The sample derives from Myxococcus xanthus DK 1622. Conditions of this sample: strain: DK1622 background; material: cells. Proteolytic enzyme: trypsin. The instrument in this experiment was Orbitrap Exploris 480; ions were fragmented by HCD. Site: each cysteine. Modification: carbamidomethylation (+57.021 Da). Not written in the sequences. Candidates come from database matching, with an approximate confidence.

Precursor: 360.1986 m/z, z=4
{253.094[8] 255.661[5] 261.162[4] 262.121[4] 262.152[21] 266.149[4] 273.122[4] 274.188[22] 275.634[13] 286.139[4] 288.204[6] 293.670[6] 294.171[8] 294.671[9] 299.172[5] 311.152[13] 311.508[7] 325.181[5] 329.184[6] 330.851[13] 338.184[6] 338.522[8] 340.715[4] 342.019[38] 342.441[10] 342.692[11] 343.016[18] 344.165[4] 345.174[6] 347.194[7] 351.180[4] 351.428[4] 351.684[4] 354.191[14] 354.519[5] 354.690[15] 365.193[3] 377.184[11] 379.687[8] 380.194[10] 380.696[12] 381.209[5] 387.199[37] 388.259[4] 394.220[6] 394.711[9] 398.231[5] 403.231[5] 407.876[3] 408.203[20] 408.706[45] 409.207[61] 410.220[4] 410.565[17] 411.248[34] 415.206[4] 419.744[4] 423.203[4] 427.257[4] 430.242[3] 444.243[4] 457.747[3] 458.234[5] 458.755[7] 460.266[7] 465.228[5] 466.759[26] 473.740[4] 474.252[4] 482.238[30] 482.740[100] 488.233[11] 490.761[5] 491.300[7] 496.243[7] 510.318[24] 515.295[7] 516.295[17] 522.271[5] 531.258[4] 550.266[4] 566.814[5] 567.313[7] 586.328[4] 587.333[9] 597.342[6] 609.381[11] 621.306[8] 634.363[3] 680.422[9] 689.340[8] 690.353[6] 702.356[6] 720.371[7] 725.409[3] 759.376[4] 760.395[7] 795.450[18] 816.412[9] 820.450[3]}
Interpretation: AHPTVHDAVVHVR, probability 0.99
Monoisotopic mass: 1436.7637 Da
Bond coverage: 11 of 12
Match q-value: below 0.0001
Protein: Non-ribosomal peptide synthetase/polyketide synthase (MXAN_3779, Q1D5W2)
Protein positions: 11714-11726
Protein's organism: Myxococcus xanthus
Order not shown by the fragments: V12-R13
What each peak is: 255.66 y4++; 274.19 y2; 286.14 internal DAV; 311.51 y8+++; 338.18 internal TVH; 340.72 y6++; 342.44 y12++++; 342.69 y12++++ isotope; 379.69 b7++; 394.22 y3-NH3; 398.23 y7++; 410.57 y11+++; 411.25 y3; 415.21 b8++; 423.20 internal VHDA; 457.75 y8-H2O++; 466.76 y8++; 510.32 y4; 516.30 y9++; 550.27 internal PTVHD; 566.81 y10++; 567.31 y10++ isotope; 609.38 y5; 621.31 internal PTVHDA; 680.42 y6; 795.45 y7